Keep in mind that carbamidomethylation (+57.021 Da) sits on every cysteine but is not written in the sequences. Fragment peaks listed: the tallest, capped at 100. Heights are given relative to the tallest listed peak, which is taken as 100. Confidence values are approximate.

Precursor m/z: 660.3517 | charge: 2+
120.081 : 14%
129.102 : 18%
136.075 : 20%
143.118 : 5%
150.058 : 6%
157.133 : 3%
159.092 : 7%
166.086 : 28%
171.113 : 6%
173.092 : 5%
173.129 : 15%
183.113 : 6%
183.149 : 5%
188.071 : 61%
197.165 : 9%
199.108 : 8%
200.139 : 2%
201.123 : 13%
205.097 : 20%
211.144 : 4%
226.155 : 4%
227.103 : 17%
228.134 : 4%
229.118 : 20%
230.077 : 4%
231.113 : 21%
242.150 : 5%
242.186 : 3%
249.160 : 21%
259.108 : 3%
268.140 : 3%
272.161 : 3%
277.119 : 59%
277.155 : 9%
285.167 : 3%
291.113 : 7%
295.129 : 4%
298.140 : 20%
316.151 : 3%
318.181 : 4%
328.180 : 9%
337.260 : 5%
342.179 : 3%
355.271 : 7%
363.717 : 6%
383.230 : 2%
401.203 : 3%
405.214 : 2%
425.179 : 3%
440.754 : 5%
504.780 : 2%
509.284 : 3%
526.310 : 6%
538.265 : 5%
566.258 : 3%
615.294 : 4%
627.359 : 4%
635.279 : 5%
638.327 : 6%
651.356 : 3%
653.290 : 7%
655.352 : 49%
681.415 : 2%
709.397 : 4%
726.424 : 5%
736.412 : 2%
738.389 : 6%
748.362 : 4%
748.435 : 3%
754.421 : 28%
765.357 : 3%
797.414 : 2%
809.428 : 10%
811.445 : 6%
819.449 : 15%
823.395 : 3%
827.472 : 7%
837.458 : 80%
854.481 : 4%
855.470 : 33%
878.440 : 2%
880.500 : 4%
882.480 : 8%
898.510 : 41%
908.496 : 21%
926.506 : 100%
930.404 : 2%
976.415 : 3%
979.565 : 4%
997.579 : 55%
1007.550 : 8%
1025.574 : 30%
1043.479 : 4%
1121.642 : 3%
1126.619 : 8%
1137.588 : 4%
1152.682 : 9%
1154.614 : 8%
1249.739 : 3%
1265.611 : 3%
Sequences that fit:
* QRLGAEVTAVEF [0.99]
PTMs: none
Elemental formula: C58H94N16O19
Theoretical neutral mass: 1318.6881 Da
Intensity explained: 60%
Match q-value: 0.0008
From protein: Dihydrolipoyl dehydrogenase, mitochondrial (dld-1, O17953)
Precursor neutral mass: 1318.689 Da
Peaks accounted for: 120.081: Imm-F, 143.118: internal LG-CO, 166.086: y1, 171.113: internal LG, 173.092: internal TA, 173.129: internal VT-CO, 183.113: internal VT-H2O, 201.123: internal VT, 229.118: internal EV, 242.150: internal LGA, 268.140: b2-NH3, 272.161: internal VTA, 277.119: y2-H2O, 285.167: b2, 295.129: y2, 328.180: b6(2+), 401.203: internal AEVT, 504.780: b10-NH3(2+), 509.284: b5-NH3, 526.310: b5, 627.359: a6, 638.327: b6-NH3, 655.352: b6, 726.424: a7, 736.412: b7-H2O, 754.421: b7, 827.472: a8, 837.458: b8-H2O, 855.470: b8, 898.510: a9, 908.496: b9-H2O, 926.506: b9, 997.579: a10, 1025.574: b10, 1126.619: a11, 1137.588: b11-NH3, 1154.614: b11

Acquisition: Material from Caenorhabditis elegans was analysed. Conditions of this sample: strain: syp-4::ha(ie29); gfp::cosa-1(meIs8); genotype: HA-tagged SYP-4, GFP-tagged COSA-1; material: meiotic nuclei from germline; time: young adult (48 hours after L1); medium: peptone-enriched nematode growth medium with E. coli OP50; treatment: bait: anti-HA antibody (SYP-4::HA); extract: anti-HA immunoprecipitation, in-gel digestion. The proteins had been digested by chymotrypsin.